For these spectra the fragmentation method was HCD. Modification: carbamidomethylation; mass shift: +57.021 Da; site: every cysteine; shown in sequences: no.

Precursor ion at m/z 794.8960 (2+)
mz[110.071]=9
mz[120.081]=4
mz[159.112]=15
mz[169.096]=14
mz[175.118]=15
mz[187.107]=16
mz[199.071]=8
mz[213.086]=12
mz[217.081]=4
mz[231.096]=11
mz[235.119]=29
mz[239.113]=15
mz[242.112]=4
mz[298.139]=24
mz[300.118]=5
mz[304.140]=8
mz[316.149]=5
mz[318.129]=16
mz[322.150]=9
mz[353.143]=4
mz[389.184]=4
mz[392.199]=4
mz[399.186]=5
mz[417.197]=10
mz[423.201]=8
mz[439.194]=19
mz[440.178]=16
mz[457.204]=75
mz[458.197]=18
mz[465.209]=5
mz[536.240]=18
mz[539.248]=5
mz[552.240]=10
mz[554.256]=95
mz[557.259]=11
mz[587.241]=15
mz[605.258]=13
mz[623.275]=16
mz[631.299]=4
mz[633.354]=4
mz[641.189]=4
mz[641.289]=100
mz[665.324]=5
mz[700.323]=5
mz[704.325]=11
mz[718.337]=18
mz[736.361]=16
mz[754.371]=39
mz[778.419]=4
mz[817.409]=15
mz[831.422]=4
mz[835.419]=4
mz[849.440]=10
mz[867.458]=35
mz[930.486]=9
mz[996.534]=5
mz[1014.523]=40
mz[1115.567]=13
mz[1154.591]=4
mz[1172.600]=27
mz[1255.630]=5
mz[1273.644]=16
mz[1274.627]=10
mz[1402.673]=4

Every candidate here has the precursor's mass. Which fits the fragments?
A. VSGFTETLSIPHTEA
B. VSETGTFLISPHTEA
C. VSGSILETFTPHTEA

Candidate B.

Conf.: near certain, 99%
Peak labels:
  641.29 y6
  554.26 y5
  457.20 y4
  1014.52 y9
  754.37 y7
  867.46 y8
  235.12 int PH
  1172.60 y11
  298.14 b3-H2O
  439.19 y4-H2O
  536.24 y5-H2O
  736.36 y7-H2O
  318.13 int SET
  187.11 b2
  1273.64 y12
  623.28 y6-H2O
  817.41 b8-H2O
  239.11 int HT
  159.11 a2
  169.10 b2-H2O
  1115.57 y10
  213.09 int ET-H2O
  231.10 int ET
  557.26 b6-H2O
  704.33 b7-H2O
  417.20 b4
  849.44 y8-H2O
  322.15 int SPH
  110.07 imm. H
  930.49 b9-H2O
  423.20 int SPHT
  304.14 int SPH-H2O
  199.07 int SE-H2O
  1255.63 y12-H2O
  399.19 b4-H2O
  465.21 int PHTE
  316.15 b3
  300.12 int SET-H2O
  217.08 int SE
  1154.59 y11-H2O
  835.42 b8
  120.08 imm. F
  1402.67 y13